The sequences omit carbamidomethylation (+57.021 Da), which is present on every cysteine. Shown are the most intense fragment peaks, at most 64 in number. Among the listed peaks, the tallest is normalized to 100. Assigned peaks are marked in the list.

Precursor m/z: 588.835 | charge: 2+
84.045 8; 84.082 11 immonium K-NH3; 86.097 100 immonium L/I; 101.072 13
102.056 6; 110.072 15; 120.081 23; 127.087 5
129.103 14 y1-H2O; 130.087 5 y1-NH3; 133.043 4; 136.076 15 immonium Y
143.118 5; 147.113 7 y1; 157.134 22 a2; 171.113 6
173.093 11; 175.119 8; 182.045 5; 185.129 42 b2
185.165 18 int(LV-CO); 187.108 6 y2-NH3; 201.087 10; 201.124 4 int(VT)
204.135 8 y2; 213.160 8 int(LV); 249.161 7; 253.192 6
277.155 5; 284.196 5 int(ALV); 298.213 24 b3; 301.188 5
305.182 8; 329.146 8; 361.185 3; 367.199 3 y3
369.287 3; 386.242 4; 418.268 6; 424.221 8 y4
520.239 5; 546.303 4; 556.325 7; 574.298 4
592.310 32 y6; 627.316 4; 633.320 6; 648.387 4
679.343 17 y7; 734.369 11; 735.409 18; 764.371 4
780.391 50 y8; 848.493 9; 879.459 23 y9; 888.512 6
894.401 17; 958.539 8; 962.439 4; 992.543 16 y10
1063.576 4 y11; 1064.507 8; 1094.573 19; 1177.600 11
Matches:
- LALVTSPAGYGK - 0.99
Modifications: none
Calculated monoisotopic mass: 1175.6550 Da
Bond coverage: 10 of 11
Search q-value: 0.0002
Order taken from the database: P7-A8

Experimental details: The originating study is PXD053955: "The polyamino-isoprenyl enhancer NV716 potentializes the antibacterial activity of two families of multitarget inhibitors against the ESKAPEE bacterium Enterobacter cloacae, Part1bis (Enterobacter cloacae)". Biological source: Enterobacter cloacae. Sample details: strain: ATCC 23355; material: cell lysate; extract: streptavidin enrichment of click-labelled proteins. Enzyme: trypsin. Instrument: Q Exactive Plus. Where isotope peaks gave a fragment's charge, it was converted to its singly charged m/z.